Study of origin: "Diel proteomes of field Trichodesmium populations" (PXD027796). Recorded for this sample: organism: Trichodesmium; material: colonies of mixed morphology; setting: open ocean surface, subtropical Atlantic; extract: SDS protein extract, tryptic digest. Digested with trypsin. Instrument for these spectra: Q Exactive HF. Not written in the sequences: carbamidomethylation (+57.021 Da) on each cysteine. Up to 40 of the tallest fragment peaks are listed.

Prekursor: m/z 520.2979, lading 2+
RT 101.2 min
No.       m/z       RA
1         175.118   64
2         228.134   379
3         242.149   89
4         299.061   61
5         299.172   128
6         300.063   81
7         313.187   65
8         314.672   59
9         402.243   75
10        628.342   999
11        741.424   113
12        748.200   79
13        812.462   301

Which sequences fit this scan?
{"GAVALPENLR": "firm, 99%"}

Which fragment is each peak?
175.118 y_1; 228.134 b_3; 242.149 internal AVA; 299.172 b_4; 314.672 y_5^2; 402.243 y_3; 628.342 y_5; 741.424 y_6; 812.462 y_7